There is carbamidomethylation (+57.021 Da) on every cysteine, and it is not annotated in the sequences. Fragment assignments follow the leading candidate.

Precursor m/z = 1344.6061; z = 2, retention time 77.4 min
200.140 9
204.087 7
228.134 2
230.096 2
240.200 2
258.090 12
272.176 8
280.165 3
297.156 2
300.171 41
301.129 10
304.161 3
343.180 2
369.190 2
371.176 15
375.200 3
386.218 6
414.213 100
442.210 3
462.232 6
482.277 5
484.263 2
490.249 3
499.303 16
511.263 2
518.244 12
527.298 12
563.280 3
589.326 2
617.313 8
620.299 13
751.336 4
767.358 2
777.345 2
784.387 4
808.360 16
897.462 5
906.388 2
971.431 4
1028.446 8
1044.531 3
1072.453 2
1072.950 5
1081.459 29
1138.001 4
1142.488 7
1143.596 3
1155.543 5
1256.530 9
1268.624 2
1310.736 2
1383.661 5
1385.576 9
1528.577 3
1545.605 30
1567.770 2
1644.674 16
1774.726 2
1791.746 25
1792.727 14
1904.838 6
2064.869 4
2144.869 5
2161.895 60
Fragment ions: 304.161 -> y2; 375.200 -> y3; 462.232 -> y4; 563.280 -> y5; 620.299 -> y6; 751.336 -> y7; 808.360 -> y8; 971.431 -> y9; 1028.446 -> y10; 1142.488 -> y11; 1256.530 -> y12; 1385.576 -> y13; 1545.605 -> y14; 1644.674 -> y15; 1791.746 -> y16; 1904.838 -> y17; 2064.869 -> y18; 2161.895 -> y19; 1081.459 -> y19++; 1138.001 -> y20++; 300.171 -> b2; 414.213 -> b3; 527.298 -> b4; 784.387 -> b6; 897.462 -> b7; 1044.531 -> b8; 1143.596 -> b9; 1528.577 -> y14-NH3; 1774.726 -> y16-NH3; 2144.869 -> y19-NH3; 1072.453 -> y19-H2O++; 1072.950 -> y19-NH3++; 767.358 -> b6-NH3; 272.176 -> a2; 386.218 -> a3; 499.303 -> a4; 200.140 -> internal-NI-CO; 228.134 -> internal-NI; 230.096 -> internal-PC-CO; 258.090 -> internal-PC; 301.129 -> internal-WN; 371.176 -> internal-IPC; 511.263 -> internal-WNIP; 518.244 -> internal-PCIF; 617.313 -> internal-PCIFV; 777.345 -> internal-PCIFVC
Peptide: LWNIPCIFVCENNGYGMGTSAER (confidence 99%)
Modified residues: only the fixed ones | Formula: C116H174N32O36S3 | Error: +1.7 ppm | Backbone bonds with an ion: 20 of 22 | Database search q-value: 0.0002 | Protein's organism: Psylliodes chrysocephalus | Observed mass: 2687.198 Da

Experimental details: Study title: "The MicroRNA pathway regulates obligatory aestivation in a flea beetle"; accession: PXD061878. The material is from Psylliodes chrysocephalus. Experimental condition: material: whole body, adult females (pool of 4). The digesting enzyme was trypsin. These are HCD spectra acquired on Q Exactive.